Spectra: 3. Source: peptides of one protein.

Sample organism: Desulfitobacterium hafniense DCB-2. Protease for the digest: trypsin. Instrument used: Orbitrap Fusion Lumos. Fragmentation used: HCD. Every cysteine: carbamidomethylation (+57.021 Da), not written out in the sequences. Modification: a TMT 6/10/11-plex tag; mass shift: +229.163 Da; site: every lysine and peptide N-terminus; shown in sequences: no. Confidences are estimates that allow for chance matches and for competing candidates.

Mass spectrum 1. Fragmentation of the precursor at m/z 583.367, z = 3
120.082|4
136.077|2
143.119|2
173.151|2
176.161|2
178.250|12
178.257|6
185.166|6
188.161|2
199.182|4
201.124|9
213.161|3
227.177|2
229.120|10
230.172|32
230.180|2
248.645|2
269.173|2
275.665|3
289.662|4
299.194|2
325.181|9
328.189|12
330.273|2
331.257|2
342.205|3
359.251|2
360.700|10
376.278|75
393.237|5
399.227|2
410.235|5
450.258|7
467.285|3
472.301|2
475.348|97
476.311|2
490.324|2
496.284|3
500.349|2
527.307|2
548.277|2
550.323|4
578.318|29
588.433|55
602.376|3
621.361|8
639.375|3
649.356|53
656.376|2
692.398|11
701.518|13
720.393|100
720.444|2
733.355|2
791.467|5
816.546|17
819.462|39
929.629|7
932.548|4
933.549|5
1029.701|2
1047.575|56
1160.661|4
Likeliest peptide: YGQAAVLDIIVK [99%]
Assignments: 136.077 (immonium Y), 185.166 (int(VL-CO)), 199.182 (int(II-CO)), 201.124 (int(LD-CO)), 213.161 (int(VL)), 227.177 (int(II)), 229.120 (int(LD)), 230.172 (intact tag), 328.189 (int(VLD)), 342.205 (int(LDI)), 359.251 (y1-NH3), 376.278 (y1), 393.237 (b1), 399.227 (int(AVLD)), 450.258 (b2), 475.348 (y2), 550.323 (a3), 578.318 (b3), 588.433 (y3), 621.361 (a4), 649.356 (b4), 692.398 (a5), 701.518 (y4), 720.393 (b5), 791.467 (a6), 816.546 (y5), 819.462 (b6), 929.629 (y6), 932.548 (b7), 1047.575 (b8), 1160.661 (b9)

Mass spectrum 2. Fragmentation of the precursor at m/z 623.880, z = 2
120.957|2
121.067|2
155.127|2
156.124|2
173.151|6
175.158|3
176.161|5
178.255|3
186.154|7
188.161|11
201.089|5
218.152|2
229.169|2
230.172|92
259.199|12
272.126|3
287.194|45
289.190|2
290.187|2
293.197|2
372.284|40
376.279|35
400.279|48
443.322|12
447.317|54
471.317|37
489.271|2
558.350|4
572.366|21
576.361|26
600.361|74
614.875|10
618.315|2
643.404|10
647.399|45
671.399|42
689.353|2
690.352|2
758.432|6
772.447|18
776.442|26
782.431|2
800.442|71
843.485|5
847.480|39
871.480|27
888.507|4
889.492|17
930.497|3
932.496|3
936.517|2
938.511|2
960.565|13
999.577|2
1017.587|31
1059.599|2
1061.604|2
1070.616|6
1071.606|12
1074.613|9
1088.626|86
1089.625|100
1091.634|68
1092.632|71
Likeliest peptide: GLAEAEAK [99%]
Assignments: 201.089 (int(AE)), 230.172 (intact tag), 259.199 (a1), 272.126 (int(AEA)), 287.194 (b1), 372.284 (a2), 376.279 (y1), 400.279 (b2), 443.322 (a3), 447.317 (y2), 471.317 (b3), 558.350 (y3-H2O), 572.366 (a4), 576.361 (y3), 600.361 (b4), 614.875 (parent-H2O++), 643.404 (a5), 647.399 (y4), 671.399 (b5), 758.432 (y5-H2O), 772.447 (a6), 776.442 (y5), 782.431 (b6-H2O), 800.442 (b6), 843.485 (a7), 847.480 (y6), 871.480 (b7), 960.565 (y7)

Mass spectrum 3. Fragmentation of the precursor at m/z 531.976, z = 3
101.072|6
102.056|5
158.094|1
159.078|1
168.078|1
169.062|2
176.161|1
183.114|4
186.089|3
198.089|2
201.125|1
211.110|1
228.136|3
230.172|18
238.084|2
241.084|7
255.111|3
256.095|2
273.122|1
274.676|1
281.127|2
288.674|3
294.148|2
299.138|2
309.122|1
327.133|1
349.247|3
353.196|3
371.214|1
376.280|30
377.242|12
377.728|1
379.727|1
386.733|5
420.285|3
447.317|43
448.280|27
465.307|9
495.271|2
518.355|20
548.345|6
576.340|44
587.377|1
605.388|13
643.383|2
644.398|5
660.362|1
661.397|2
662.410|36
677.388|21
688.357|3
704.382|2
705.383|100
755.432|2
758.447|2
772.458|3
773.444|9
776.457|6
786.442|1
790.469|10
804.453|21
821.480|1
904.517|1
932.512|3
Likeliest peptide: FAQEVQGSAAK [99%]
Assignments: 101.072 (immonium Q), 102.056 (immonium E), 158.094 (int(QG-CO)), 159.078 (int(SA)), 186.089 (int(QG)), 228.136 (int(VQ)), 230.172 (intact tag), 255.111 (int(QGS-H2O)), 273.122 (int(QGS)), 349.247 (a1), 376.280 (y1), 377.242 (b1), 386.733 (y6-H2O++), 420.285 (a2), 447.317 (y2), 448.280 (b2), 518.355 (y3), 548.345 (a3), 576.340 (b3), 587.377 (y4-H2O), 605.388 (y4), 644.398 (y5-H2O), 662.410 (y5), 677.388 (a4), 688.357 (b4-NH3), 705.383 (b4), 772.458 (y6-H2O), 773.444 (y6-NH3), 776.457 (a5), 786.442 (b5-H2O), 790.469 (y6), 804.453 (b5), 904.517 (a6), 932.512 (b6)

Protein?
Band 7 protein (Dhaf_3314, B8G2I2).

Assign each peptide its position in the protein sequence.
FAQEVQGSAAK (161-171), GLAEAEAK (387-394), YGQAAVLDIIVK (404-415).

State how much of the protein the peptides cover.
That is 31 of 495 residues, so 6%.